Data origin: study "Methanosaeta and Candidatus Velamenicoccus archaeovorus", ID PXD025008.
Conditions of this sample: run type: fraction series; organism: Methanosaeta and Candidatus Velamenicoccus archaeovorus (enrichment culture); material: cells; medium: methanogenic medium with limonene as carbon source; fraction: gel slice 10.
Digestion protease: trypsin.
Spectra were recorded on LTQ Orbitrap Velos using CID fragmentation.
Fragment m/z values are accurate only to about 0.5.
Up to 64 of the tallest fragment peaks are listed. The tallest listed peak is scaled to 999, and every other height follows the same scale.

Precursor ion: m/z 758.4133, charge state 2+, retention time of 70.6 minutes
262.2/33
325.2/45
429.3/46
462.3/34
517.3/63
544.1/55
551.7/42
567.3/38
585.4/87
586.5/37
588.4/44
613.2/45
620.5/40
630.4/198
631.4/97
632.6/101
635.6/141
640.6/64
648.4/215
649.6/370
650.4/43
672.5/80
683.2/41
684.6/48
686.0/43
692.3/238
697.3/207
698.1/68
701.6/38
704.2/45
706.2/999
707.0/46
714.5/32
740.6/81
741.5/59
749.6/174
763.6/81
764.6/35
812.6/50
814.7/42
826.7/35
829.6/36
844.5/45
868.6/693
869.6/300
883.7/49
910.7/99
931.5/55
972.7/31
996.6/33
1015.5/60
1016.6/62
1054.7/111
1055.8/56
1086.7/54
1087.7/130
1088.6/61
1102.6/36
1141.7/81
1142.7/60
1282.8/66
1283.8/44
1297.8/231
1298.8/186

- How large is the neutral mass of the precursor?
  The calculation (m/z − 1.00728) × 2 returns 1514.812 Da.

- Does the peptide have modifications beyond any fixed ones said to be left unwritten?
  No, none.

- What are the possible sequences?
  FNISWPVKDPILS
Conf.: 0.99

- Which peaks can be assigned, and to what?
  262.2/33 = b2+
325.2/45 = none
429.3/46 = y4+
462.3/34 = b4+
517.3/63 = none
544.1/55 = none
551.7/42 = none
567.3/38 = none
585.4/87 = none
586.5/37 = none
588.4/44 = none
613.2/45 = none
620.5/40 = a5+
630.4/198 = b5-H2O+
631.4/97 = none
632.6/101 = none
635.6/141 = none
640.6/64 = none
648.4/215 = b5+
649.6/370 = b11++
650.4/43 = none
672.5/80 = y6+
683.2/41 = none
684.6/48 = none
686.0/43 = none
692.3/238 = none
697.3/207 = none
698.1/68 = none
701.6/38 = none
704.2/45 = none
706.2/999 = b12++
707.0/46 = none
714.5/32 = none
740.6/81 = none
741.5/59 = none
749.6/174 = precursor-H2O++
763.6/81 = none
764.6/35 = none
812.6/50 = none
814.7/42 = none
826.7/35 = b7-H2O+
829.6/36 = none
844.5/45 = b7+
868.6/693 = y8+
869.6/300 = y8+ isotope
883.7/49 = none
910.7/99 = none
931.5/55 = none
972.7/31 = b8+
996.6/33 = none
1015.5/60 = none
1016.6/62 = none
1054.7/111 = y9+
1055.8/56 = y9+ isotope
1086.7/54 = none
1087.7/130 = b9+
1088.6/61 = b9+ isotope
1102.6/36 = none
1141.7/81 = y10+
1142.7/60 = y10+ isotope
1282.8/66 = none
1283.8/44 = none
1297.8/231 = b11+
1298.8/186 = b11+ isotope

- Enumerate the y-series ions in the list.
  y4, y6, y8, y9 and y10.

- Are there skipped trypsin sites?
  Yes; the enzyme missed 1, after K8.

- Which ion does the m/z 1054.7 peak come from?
  The signal at m/z 1054.7 is annotated y9+: the last 9 residues (WPVKDPILS), charge 1+.